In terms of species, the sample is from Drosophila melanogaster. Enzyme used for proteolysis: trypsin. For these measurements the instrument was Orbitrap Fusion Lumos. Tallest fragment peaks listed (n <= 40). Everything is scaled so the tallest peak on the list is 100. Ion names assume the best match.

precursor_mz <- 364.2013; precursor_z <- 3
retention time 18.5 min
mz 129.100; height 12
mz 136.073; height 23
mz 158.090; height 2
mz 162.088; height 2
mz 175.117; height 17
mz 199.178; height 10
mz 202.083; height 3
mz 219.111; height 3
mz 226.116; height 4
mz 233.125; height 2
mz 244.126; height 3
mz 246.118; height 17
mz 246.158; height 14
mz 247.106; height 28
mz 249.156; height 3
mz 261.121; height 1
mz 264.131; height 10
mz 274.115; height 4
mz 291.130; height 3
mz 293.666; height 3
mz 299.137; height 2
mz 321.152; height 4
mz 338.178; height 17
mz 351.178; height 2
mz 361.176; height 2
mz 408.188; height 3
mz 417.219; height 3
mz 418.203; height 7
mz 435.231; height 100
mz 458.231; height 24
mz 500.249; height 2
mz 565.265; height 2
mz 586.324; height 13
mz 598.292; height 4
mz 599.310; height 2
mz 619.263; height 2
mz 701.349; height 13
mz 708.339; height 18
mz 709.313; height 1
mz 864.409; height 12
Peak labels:
- Y immonium, 136.073
- y(1)-NH3, 158.090
- y(1), 175.117
- a(2), 199.178
- y(5) 2+, 293.666
- y(6) 2+, 351.178
- y(3), 361.176
- y(4), 458.231
- y(5), 586.324
- y(6), 701.349
- y(7), 864.409
Plausible peptides: {"IIYDKPDAR": "99%"}
PTMs: none; Elemental formula: C49H79N13O15; Precursor mass error: +0.2 ppm; Bond coverage: 6 of 8; Measured neutral mass: 1089.582 Da; Residues whose order the peaks leave open: D7-A8